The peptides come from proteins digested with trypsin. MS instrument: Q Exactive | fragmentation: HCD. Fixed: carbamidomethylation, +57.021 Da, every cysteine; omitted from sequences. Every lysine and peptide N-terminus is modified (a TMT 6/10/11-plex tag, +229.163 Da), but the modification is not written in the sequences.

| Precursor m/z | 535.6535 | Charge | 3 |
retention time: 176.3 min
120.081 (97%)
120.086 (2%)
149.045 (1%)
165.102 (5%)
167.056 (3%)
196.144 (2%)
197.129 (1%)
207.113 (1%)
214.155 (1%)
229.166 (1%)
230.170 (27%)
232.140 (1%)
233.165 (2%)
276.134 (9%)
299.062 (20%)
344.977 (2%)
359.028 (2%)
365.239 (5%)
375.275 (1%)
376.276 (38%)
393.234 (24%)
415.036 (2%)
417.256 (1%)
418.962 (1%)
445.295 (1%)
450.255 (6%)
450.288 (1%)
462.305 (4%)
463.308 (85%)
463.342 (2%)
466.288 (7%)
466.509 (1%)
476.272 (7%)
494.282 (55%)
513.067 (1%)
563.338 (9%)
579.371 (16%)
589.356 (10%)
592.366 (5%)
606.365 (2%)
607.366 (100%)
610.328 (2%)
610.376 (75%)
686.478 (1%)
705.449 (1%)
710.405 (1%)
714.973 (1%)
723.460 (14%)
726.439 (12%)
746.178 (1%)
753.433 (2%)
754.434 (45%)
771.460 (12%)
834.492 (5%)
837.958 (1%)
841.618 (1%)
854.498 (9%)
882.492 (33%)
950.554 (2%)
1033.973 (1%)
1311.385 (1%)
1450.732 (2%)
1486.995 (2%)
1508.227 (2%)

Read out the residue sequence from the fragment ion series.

Precursor m/z 535.6535, charge 3+, neutral mass 1603.939 Da.

y ions: C-terminus first, starting mass water plus a proton (19.018):
y1 376.276: +357.258 = K(+229.16)
y2 463.308: +87.032 = S
y3 610.376: +147.068 = F
y4 723.460: +113.084 = L/I
MH+ minus the last y ion: 881.49 = unidentified residues

Reading the b ions from the N-terminus, with a proton (1.007) as the start:
b1 393.234: +392.227 = Y with the terminal +229.16
b2 494.282: +101.048 = T
b3 607.366: +113.084 = L/I
b4 754.434: +147.068 = F
b5 882.492: +128.058 = Q

Answer: the peptide is YTLFQIFSK, with calculated mass 1603.938 Da. Telling L from I takes more than these masses.

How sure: 99%
Fragment matches:
ion	m/z
imm(F)	120.081
cleaved tag	230.170
internal FQ	276.134
a1	365.239
y1	376.276
b1	393.234
y5-H2O^2	417.256
y2-H2O	445.295
y2	463.308
a2	466.288
b2-H2O	476.272
b2	494.282
a3	579.371
b3-H2O	589.356
y3-H2O	592.366
b3	607.366
y3	610.376
y4-H2O	705.449
y4	723.460
a4	726.439
b4	754.434
y5-NH3	834.492
a5	854.498
b5	882.492